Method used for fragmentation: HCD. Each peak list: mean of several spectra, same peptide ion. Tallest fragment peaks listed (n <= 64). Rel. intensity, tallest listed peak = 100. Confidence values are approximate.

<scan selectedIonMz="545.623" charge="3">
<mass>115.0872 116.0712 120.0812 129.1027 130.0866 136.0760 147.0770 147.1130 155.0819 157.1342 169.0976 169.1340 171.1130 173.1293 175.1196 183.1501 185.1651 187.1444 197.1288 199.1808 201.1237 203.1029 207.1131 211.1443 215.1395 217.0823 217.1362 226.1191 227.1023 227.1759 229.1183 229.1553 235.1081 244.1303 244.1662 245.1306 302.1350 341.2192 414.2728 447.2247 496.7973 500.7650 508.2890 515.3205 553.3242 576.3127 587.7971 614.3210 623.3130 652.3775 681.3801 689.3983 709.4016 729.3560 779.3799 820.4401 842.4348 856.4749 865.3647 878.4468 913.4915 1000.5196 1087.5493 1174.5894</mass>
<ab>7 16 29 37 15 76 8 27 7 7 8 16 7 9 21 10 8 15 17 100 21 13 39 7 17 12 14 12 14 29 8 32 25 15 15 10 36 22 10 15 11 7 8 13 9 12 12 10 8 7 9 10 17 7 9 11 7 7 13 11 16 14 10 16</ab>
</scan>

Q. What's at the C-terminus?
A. K (lysine).

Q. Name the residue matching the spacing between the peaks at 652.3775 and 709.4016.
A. A residue mass of 57.0215, that of glycine (G), matches the observed gap of 57.0241.

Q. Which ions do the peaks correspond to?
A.
147.11 y1
414.27 y4
515.32 y5
652.38 y6
709.40 y7
856.47 y8
913.49 y9
1000.52 y10
500.77 y10^2+
1087.55 y11
1174.59 y12
587.80 y12^2+
623.31 y13^2+
227.18 b2
129.10 y1-18
130.09 y1-17
199.18 a2
155.08 internal GP
183.15 internal PL-28
207.11 internal YA-28
211.14 internal PL
235.11 internal YA
120.08 immonium F
136.08 immonium Y

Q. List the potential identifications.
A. LIYASSSGFGHTGPLK - 99%